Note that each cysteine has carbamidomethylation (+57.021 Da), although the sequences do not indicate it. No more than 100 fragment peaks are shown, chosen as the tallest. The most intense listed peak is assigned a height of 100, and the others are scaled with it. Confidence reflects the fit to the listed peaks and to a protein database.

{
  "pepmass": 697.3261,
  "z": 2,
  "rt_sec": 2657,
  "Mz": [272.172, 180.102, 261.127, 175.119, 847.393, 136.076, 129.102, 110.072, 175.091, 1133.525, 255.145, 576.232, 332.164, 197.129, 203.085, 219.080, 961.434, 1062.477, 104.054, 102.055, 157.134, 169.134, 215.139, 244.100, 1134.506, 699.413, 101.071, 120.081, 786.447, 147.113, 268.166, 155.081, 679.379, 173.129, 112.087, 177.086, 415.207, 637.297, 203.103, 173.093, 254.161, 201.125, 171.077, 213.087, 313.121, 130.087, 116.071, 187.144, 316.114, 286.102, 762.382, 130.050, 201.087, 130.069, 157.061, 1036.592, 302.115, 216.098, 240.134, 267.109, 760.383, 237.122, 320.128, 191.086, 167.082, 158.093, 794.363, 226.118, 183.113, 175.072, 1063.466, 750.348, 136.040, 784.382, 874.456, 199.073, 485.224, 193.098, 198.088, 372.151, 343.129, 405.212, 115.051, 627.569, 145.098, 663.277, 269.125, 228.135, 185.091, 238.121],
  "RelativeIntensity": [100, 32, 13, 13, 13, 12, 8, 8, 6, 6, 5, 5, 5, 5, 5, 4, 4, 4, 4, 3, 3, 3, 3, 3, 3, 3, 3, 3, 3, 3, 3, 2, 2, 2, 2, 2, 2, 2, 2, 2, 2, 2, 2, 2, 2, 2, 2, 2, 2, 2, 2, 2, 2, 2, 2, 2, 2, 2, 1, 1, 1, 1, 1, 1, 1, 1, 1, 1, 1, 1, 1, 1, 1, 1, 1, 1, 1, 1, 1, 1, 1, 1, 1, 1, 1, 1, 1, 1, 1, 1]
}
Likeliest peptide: LM[+15.9949]ATNPSEFDPR (secure)
Modified residues: oxidation on M2
Elemental formula: C59H92N16O21S
Monoisotopic mass: 1392.6344 Da
Backbone bonds with an ion: 7 of 11
Measured neutral mass: 1392.638 Da
Residues the ladder does not order: L1-M2, S7-D10
Annotated peaks: y1 = 175.119, y2 = 272.172, y6 = 750.348, y7 = 847.393, y8 = 961.434, y9 = 1062.477, y10 = 1133.525, b2 = 261.127, b3 = 332.164, y1-NH3 = 158.093, y2-H2O = 254.161, y2-NH3 = 255.145, b2-CH4SO = 197.129, b3-CH4SO = 268.166, b4-H2O = 415.207, int. AT-CO = 145.098, int. AT-H2O = 155.081, int. PS-H2O = 167.082, int. AT = 173.093, int. PS = 185.091, int. M[+15.9949]A-CO = 191.086, int. TN-H2O = 198.088, int. DP = 213.087, int. TN = 216.098, int. M[+15.9949]A = 219.080, int. M[+15.9949]AT-H2O = 302.115, int. M[+15.9949]AT = 320.128, int. PSEFD = 576.232, E immonium = 102.055, M immonium = 104.054, R-NH3 immonium = 112.087, F immonium = 120.081

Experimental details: The proteins were cleaved with trypsin. Instrument: Q Exactive; fragmentation: HCD.